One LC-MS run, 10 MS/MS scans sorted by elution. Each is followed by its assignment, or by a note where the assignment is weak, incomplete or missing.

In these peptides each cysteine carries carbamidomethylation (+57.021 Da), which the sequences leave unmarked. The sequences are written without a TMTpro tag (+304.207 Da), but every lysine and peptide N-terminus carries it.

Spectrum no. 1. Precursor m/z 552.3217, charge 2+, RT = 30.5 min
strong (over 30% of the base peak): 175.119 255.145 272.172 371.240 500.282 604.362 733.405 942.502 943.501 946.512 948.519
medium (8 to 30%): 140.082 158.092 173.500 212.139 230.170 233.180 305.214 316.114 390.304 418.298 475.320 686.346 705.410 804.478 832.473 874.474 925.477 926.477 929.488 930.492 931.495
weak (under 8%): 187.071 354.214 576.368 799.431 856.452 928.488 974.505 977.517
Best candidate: LGEIDPR - moderate
Observed mass: 1102.629 Da
Interpreted peaks: 255.145 = y2-NH3; 272.172 = y2; 175.119 = y1; 500.282 = y4; 604.362 = b3; 418.298 = b1; 832.473 = b5; 686.346 = y6; 305.214 = intact tag; 390.304 = a1; 158.092 = y1-NH3; 475.320 = b2; 804.478 = a5; 576.368 = a3

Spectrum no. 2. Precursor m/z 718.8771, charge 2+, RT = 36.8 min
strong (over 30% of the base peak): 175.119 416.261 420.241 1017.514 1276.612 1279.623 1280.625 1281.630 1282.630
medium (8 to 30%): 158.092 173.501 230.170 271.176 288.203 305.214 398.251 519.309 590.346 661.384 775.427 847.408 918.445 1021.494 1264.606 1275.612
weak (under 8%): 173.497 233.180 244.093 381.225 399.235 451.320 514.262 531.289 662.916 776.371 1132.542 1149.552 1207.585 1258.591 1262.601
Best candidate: DVAANMDQIR - very high
Modifications: only the fixed ones
Explained intensity: 57%
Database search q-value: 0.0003
Observed mass: 1435.740 Da
Interpreted peaks: 416.261 = y3; 1017.514 = y9; 175.119 = y1; 420.241 = b1; 590.346 = b3; 1021.494 = b7; 775.427 = b5; 661.384 = b4; 918.445 = y8; 519.309 = b2; 398.251 = y3-H2O; 271.176 = y2-NH3; 305.214 = intact tag; 847.408 = y7; 288.203 = y2; 158.092 = y1-NH3; 399.235 = y3-NH3; 531.289 = y4; 776.371 = y6; 514.262 = y4-NH3; 244.093 = int DQ; 1149.552 = b8

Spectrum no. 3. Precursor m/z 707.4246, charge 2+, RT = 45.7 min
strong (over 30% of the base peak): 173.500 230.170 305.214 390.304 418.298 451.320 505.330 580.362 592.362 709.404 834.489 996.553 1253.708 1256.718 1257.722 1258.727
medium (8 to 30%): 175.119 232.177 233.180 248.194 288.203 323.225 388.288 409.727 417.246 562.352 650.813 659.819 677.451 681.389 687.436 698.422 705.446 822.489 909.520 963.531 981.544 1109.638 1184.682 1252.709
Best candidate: SLSIEEK - moderate; or LSSIEEK - very low
Two adjacent residues could be the other way round.
Observed mass: 1412.835 Da
Interpreted peaks (best match): 451.320 = y1; 305.214 = intact tag; 592.362 = b3; 580.362 = y2; 709.404 = y3; 834.489 = b5; 505.330 = b2; 705.446 = b4; 963.531 = b6; 909.520 = y5; 677.451 = a4; 822.489 = y4; 562.352 = y2-H2O; 687.436 = b4-H2O; 698.422 = p-H2O^2+

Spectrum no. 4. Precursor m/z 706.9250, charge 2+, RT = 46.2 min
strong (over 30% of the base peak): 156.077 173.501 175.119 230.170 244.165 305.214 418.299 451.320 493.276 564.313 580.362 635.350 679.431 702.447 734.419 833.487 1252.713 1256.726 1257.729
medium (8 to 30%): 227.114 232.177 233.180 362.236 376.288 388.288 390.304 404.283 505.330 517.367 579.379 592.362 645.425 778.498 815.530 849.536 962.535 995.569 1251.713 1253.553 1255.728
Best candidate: GMAGLLDK - low
Observed mass: 1411.835 Da
Interpreted peaks: 451.320 = y1; 305.214 = intact tag; 734.419 = b5; 679.431 = y3; 564.313 = b3; 493.276 = b2; 362.236 = b1; 962.535 = b7; 849.536 = y5

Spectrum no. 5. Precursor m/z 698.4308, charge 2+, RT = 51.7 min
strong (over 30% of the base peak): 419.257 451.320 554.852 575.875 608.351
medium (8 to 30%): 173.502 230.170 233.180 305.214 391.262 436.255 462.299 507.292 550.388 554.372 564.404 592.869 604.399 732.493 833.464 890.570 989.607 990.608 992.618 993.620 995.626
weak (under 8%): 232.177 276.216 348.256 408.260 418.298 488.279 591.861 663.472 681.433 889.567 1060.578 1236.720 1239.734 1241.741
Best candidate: MAPEVIK - high
Modifications: only the fixed ones
Explained intensity: 19%
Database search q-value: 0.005
Observed mass: 1394.847 Da
Interpreted peaks: 451.320 = y1; 305.214 = intact tag; 436.255 = b1; 507.292 = b2; 564.404 = y2; 663.472 = y3; 408.260 = a1; 889.567 = y5

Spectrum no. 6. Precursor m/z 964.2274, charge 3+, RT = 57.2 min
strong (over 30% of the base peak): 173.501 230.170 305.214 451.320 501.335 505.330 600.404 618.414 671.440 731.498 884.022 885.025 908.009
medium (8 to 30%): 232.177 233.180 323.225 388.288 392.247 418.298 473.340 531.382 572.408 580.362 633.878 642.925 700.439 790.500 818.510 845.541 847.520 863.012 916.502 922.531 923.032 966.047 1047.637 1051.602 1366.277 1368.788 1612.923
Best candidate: KKDDETVDSLGPLEK - high
Modifications: only the fixed ones
Explained intensity: 25%
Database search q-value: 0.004
Protein: Cell division cycle 23 (Cdc23, A0A8I6AB31)
Observed mass: 2889.660 Da
Interpreted peaks: 305.214 = intact tag; 451.320 = y1; 847.520 = y5; 923.032 = b8^2+ isotope; 700.439 = b4^2+; 790.500 = y4; 580.362 = y2; 1047.637 = y7; 922.531 = b8^2+; 1612.923 = b6-NH3; 642.925 = b3^2+; 966.047 = b9^2+

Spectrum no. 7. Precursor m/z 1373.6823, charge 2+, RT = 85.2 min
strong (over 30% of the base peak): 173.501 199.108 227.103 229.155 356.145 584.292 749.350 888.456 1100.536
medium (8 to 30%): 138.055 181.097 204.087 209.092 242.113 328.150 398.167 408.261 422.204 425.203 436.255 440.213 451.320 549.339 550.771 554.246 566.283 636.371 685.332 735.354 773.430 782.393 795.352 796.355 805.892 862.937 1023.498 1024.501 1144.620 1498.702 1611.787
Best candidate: MLSHDPDPNGELLPGSPTPEEPI - very high
Modifications: only the fixed ones
Explained intensity: 75%
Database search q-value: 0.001
Protein: Monocarboxylate transporter 8 (SLC16A2, Q8K1P8)
Observed mass: 2745.350 Da
Interpreted peaks: 356.145 = int PEE; 888.456 = b5; 227.103 = int PE; 1100.536 = b7; 229.155 = y2; 584.292 = y5; 749.350 = b11^2+; 199.108 = int PT; 805.892 = b12^2+; 549.339 = b2; 242.113 = int PGS; 436.255 = b1; 554.246 = int PTPEE; 440.213 = int PGSPT; 636.371 = b3; 773.430 = b4; 1024.501 = y10 isotope; 1023.498 = y10; 328.150 = int TPE; 566.283 = y5-H2O; 425.203 = int PTPE; 408.261 = a1; 398.167 = int PNGE; 782.393 = y7; 181.097 = int PT-H2O; 209.092 = int PE-H2O

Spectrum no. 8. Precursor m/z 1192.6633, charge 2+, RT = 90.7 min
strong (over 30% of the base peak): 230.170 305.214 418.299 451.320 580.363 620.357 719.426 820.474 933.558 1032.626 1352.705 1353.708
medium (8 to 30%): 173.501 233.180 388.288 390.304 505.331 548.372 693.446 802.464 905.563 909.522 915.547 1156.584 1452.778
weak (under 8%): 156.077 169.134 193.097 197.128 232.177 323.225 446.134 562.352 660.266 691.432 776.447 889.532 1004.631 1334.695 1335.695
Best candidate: LSDVTLVPVSCSELEK - very high
Modifications: only the fixed ones
Explained intensity: 86%
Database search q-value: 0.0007
Protein: Putative hydrolase DDAH2 (Ddah2, Q6MG60)
Observed mass: 2383.312 Da
Interpreted peaks: 620.357 = b3; 451.320 = y1; 820.474 = b5; 418.299 = b1; 933.558 = b6; 1353.708 = y9 isotope; 1032.626 = b7; 1352.705 = y9; 305.214 = intact tag; 719.426 = b4; 580.363 = y2; 915.547 = b6-H2O; 390.304 = a1; 693.446 = y3; 802.464 = b5-H2O; 1156.584 = y7; 905.563 = a6; 505.331 = b2; 909.522 = y5; 197.128 = int VP; 660.266 = int PVSCSE; 1004.631 = a7; 691.432 = a4; 1335.695 = y9-H2O isotope; 1334.695 = y9-H2O; 562.352 = y2-H2O; 169.134 = int VP-CO

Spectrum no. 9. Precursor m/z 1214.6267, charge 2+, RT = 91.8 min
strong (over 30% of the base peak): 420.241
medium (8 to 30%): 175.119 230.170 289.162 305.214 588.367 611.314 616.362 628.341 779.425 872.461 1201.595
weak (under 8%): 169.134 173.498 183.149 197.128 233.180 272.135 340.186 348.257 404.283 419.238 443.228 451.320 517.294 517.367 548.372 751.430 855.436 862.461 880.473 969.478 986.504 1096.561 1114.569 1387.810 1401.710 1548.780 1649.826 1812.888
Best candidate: DPVYTFSISQNPFPIENR - very high
Modifications: only the fixed ones
Explained intensity: 83%
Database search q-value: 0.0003
Protein: Nuclear protein localization protein 4 homolog (Nploc4, Q9ES54)
Observed mass: 2427.239 Da
Interpreted peaks: 420.241 = b1; 616.362 = b3; 628.341 = y5; 872.461 = y7; 289.162 = y2; 588.367 = a3; 305.214 = intact tag; 779.425 = b4; 1201.595 = y10; 611.314 = y5-NH3; 175.119 = y1; 517.294 = b2; 1401.710 = y12; 1649.826 = y14; 986.504 = y8; 969.478 = y8-NH3; 340.186 = int PIE; 1114.569 = b7; 1548.780 = y13; 169.134 = int PV-CO; 272.135 = y2-NH3; 880.473 = b5; 751.430 = a4; 197.128 = int PV; 1096.561 = b7-H2O; 1812.888 = y15; 862.461 = b5-H2O; 855.436 = y7-NH3; 443.228 = int ISQN

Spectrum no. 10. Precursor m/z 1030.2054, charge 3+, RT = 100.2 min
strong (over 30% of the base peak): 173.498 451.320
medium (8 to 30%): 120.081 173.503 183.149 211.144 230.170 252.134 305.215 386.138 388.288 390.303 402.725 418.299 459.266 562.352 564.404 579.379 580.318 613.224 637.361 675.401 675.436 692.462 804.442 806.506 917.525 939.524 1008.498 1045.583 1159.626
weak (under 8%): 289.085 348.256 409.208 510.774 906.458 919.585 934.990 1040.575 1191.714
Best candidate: LQEEIQNITAAFEEQTSCLQK - very high
Modifications: only the fixed ones
Explained intensity: 48%
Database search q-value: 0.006
Protein: GRIP and coiled-coil domain-containing protein 2 (Gcc2, D3ZZL9)
Observed mass: 3087.594 Da
Interpreted peaks: 451.320 = y1; 917.525 = b5; 804.442 = b4; 579.379 = y2; 305.215 = intact tag; 418.299 = b1; 1045.583 = b6; 692.462 = y3; 939.524 = y5; 1159.626 = b7; 120.081 = immonium F; 562.352 = y2-NH3; 390.303 = a1; 675.401 = b3; 675.436 = y3-NH3; 1040.575 = y6

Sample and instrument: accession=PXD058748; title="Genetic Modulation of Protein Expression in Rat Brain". The sample analysed here came from Rattus norvegicus. Sample details: material: whole brain. Protease: trypsin. Spectra were acquired by HCD fragmentation; the instrument was Orbitrap Fusion.